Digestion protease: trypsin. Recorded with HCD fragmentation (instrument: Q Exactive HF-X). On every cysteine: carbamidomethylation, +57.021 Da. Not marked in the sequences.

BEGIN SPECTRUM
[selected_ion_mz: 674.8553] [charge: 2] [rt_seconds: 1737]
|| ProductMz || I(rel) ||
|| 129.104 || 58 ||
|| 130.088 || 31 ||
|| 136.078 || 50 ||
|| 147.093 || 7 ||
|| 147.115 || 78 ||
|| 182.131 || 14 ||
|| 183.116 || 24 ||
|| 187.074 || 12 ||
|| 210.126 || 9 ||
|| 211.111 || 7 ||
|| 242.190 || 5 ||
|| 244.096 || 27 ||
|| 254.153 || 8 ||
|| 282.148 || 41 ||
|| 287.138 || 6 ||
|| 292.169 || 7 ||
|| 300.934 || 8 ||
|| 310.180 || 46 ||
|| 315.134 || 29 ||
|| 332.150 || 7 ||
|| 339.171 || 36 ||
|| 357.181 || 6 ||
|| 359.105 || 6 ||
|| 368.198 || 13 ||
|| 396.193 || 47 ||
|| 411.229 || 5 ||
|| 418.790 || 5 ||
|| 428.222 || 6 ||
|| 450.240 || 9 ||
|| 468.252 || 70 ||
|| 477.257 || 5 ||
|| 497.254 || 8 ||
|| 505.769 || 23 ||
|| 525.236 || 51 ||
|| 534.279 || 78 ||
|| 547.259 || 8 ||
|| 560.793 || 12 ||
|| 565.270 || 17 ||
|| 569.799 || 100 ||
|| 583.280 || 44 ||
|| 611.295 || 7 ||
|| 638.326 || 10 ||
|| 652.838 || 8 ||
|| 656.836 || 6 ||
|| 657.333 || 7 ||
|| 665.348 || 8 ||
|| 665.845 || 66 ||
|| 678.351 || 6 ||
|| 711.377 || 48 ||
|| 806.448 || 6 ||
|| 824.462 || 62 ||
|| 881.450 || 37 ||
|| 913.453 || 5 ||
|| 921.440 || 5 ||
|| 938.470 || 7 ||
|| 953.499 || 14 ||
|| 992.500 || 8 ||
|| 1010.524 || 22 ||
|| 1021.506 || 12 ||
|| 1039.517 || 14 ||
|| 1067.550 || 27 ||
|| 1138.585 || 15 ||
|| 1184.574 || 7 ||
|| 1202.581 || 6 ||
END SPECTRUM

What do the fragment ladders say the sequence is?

In neutral form, the 2+ precursor at m/z 674.8553 has a mass of 1347.696 Da.

y ladder, read from the C-terminal end, beginning with water plus a proton (19.018):
y1 147.115: +128.097 = K
y2 310.180: +163.065 = Y
y3 411.229: +101.049 = T
y4 468.252: +57.023 = G
y5 583.280: +115.028 = D
y6 711.377: +128.097 = K
y7 824.462: +113.085 = L/I
y8 953.499: +129.037 = E
y9 1010.524: +57.025 = G
y10 1067.550: +57.026 = G
y11 1138.585: +71.035 = A
How far from the last y ion to MH+? 210.12 = maybe L/I + P; order not shown

b-ion series, N-terminus onward, starting at 1.007 (a proton):
b? 211.111: +210.104 = a gap, not read here
b? 282.148: +71.037 = A
b? 339.171: +57.023 = G
b? 396.193: +57.022 = G
b? 525.236: +129.043 = E
b? 638.326: +113.090 = L/I
b? 881.450: +243.124 = maybe D + K, or R + S; order not shown
b? 938.470: +57.020 = G
b? 1039.517: +101.047 = T
b? 1202.581: +163.064 = Y
Gap from the last b ion to MH+ - H2O: 128.11 = K

So far the sequence reads <gap 210.104>AGGELKDGTYK, with masses in place of the unread parts. Leu and Ile weigh the same, so both are written L.

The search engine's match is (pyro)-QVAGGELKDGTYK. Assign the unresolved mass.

210.104 Da is (pyro)-QV, whose residues add up to 210.100.
The peptide's calculated mass is 1347.667 Da.

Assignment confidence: 90%
Assigned peaks: 147.115 y1; 310.180 y2; 411.229 y3; 468.252 y4; 583.280 y5; 711.377 y6; 824.462 y7; 953.499 y8; 477.257 y8^2; 1010.524 y9; 505.769 y9^2; 1067.550 y10; 534.279 y10^2; 1138.585 y11; 569.799 y11^2; 211.111 b2; 282.148 b3; 339.171 b4; 396.193 b5; 525.236 b6; 638.326 b7; 881.450 b9; 938.470 b10; 1039.517 b11; 1202.581 b12; 129.104 y1-18; 130.088 y1-17; 292.169 y2-18; 450.240 y4-18; 565.270 y5-18; 806.448 y7-18; 497.254 y9-17^2; 560.793 y11-18^2; 921.440 b10-17; 1021.506 b11-18; 1184.574 b12-18; 183.116 a2; 254.153 a3; 368.198 a5; 665.845 prec-18^2; 187.074 internal GE; 242.190 internal LK; 244.096 internal GGE; 315.134 internal AGGE; 357.181 internal GGEL; 136.078 immonium Y